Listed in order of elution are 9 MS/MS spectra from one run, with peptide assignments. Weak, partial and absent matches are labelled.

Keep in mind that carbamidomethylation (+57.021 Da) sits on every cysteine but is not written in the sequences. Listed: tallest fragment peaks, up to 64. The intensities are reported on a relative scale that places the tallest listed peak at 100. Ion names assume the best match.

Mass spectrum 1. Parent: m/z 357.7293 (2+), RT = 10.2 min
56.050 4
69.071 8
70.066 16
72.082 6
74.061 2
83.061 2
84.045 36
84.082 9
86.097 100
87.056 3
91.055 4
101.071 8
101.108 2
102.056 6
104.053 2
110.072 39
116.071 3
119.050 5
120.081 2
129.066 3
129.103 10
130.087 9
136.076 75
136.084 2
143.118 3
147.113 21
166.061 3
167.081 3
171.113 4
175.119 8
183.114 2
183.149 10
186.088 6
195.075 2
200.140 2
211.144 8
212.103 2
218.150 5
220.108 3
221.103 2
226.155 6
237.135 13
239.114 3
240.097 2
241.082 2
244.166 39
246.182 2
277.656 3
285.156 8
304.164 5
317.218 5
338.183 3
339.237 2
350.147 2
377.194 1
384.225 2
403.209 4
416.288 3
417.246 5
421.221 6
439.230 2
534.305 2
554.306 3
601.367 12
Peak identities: y1 = 147.113, y2 = 218.150, y3 = 317.218, y4 = 416.288, y6 = 601.367, b2 = 171.113, y1-H2O = 129.103, y1-NH3 = 130.087, y2-H2O = 200.140, a2 = 143.118, int. GQV = 285.156, int. GQVV = 384.225, immonium V = 72.082, immonium Q-NH3 = 84.045, immonium K-NH3 = 84.082, immonium L/I = 86.097, immonium Q = 101.071, immonium K = 101.108
ID: IGQVVAK
ID confidence: fairly high, 95%
Alternative assignments: -
Elemental formula: C32H59N9O9

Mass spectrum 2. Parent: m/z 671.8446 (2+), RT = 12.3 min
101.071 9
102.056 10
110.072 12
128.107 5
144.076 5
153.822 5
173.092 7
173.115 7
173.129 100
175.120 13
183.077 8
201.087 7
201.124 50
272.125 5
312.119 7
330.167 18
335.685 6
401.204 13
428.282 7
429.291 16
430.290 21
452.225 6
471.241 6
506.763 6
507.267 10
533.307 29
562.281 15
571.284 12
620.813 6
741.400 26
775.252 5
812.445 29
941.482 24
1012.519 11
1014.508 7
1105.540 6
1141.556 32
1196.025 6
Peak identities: none made
ID: no confident match

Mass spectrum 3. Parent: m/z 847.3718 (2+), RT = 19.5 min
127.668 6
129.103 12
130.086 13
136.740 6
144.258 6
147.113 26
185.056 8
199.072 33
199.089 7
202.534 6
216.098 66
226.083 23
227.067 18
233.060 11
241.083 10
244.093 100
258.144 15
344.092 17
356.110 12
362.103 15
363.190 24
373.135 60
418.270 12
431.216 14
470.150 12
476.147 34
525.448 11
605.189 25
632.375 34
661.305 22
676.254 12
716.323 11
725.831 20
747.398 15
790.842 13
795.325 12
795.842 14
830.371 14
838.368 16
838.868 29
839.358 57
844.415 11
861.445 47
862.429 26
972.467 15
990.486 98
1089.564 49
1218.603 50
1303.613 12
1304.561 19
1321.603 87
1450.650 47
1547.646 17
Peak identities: none made
ID: no peptide assigned

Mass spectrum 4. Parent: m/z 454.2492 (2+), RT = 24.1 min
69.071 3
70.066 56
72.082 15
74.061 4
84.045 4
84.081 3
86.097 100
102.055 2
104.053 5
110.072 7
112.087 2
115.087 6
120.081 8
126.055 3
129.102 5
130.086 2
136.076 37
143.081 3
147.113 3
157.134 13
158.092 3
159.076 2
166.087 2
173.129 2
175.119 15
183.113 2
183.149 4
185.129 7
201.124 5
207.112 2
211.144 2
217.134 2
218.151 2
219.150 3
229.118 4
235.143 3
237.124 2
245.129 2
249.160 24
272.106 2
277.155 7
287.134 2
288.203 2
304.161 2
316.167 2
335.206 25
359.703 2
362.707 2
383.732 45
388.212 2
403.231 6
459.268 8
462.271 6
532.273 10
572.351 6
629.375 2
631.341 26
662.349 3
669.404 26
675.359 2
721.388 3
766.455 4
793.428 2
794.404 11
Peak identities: y1 = 175.119, y2 = 304.161, y3 = 403.231, y4 = 532.273, y5 = 631.341, y6 = 794.404, b2 = 277.155, y1-NH3 = 158.092, y2-NH3 = 287.134, a2 = 249.160, int. VE-CO = 201.124, int. VE = 229.118, immonium V = 72.082, immonium E-H2O = 84.045, immonium L/I = 86.097, immonium E = 102.055, immonium R-NH3 = 112.087, immonium Y = 136.076
ID: IYVEVER
ID confidence: fairly high, 95%
Alternative assignments: -
Elemental formula: C41H66N10O13

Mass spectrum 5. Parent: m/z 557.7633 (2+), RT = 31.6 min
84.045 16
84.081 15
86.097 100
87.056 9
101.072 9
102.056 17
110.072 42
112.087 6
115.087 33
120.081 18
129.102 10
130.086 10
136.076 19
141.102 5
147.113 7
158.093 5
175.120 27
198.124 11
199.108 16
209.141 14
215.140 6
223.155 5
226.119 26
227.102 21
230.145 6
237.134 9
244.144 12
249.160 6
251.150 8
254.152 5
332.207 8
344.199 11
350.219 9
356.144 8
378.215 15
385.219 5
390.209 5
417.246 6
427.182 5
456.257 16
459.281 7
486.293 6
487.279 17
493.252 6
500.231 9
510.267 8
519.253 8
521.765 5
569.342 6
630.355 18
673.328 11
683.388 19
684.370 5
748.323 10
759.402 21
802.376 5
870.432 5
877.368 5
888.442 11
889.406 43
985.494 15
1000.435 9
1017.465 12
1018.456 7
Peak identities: y1 = 147.113, y7 = 759.402, y8 = 888.442, y9 = 985.494, y9++ = 493.252, b2 = 227.102, b3 = 356.144, y1-H2O = 129.102, y1-NH3 = 130.086, y8-H2O = 870.432, a1 = 102.056, a2 = 199.108, immonium E-H2O = 84.045, immonium K-NH3 = 84.081
ID: EPEPEPTTSK
ID confidence: very low, 30%
Alternative assignments: -

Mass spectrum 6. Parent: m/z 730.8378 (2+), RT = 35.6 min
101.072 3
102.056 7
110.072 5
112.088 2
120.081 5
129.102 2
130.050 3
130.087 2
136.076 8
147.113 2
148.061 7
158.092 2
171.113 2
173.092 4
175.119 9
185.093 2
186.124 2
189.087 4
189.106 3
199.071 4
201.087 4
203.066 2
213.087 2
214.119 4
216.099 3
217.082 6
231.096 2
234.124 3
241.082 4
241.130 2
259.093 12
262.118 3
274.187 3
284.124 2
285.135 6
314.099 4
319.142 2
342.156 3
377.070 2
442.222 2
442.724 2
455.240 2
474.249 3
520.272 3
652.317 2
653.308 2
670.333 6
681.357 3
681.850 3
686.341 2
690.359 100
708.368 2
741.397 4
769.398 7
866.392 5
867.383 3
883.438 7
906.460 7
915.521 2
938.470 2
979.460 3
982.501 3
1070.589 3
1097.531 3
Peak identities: y1 = 175.119, y8 = 866.392, y9 = 979.460, b2 = 262.118, b3 = 319.142, b6 = 652.317, y1-NH3 = 158.092, a2 = 234.124, immonium Q = 101.072, immonium R-NH3 = 112.088, immonium F = 120.081, immonium Y = 136.076
ID: NFGYLGSSNSQMR
ID confidence: low, 55%
Alternative assignments: -

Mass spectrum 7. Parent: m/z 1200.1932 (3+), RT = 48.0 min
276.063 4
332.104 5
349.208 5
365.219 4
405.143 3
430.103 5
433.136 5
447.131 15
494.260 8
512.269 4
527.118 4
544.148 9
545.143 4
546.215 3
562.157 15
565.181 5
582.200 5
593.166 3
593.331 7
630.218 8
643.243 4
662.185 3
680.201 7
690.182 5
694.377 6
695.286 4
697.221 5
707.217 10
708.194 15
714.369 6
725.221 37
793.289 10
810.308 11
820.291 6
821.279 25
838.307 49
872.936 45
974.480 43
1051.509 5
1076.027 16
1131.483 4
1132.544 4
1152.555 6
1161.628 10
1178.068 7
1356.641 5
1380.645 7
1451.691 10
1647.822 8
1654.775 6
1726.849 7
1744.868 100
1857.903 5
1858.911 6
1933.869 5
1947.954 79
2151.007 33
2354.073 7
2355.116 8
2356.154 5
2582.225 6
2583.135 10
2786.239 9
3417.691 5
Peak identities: none made
ID: unidentified

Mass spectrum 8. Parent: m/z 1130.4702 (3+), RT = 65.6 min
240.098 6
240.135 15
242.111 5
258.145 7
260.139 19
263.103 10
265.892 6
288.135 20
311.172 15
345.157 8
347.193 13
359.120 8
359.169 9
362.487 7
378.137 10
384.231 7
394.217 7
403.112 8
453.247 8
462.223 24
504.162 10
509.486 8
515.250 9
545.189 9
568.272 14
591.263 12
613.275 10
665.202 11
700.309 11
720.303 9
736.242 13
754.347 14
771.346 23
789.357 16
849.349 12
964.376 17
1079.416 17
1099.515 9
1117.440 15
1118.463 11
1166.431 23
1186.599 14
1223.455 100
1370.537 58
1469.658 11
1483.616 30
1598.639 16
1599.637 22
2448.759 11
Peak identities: none made
ID: no peptide assigned

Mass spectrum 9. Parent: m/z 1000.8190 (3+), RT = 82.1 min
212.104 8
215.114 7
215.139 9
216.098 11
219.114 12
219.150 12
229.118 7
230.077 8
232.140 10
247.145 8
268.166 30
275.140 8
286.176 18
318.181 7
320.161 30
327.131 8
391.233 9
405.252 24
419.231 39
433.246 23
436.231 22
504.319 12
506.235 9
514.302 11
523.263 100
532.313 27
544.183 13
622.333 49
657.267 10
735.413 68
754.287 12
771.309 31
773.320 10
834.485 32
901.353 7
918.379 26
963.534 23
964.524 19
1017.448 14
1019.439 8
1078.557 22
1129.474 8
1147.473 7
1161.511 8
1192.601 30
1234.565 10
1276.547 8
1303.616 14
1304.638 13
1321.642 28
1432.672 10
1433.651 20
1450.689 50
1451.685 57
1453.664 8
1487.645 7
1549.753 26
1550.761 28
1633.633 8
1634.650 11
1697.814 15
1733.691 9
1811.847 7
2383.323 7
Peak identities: none made
ID: unassigned
Seems to contain ions of: ITAFVPNDGCLNFVEENDEVLVSGFGR, 3+, precursor 1000.15. Ions: b2 = 215.139, y2 = 232.140, b3 = 286.176, b4 = 433.246, y4 = 436.231, y5 = 523.263, b5 = 532.313, y6 = 622.333, y7 = 735.413, y8 = 834.485, y10 = 1078.557, y11 = 1192.601, y12 = 1321.642, y13 = 1450.689, y14 = 1549.753

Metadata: Proteins were cut into peptides with trypsin. MS/MS fragmentation: HCD.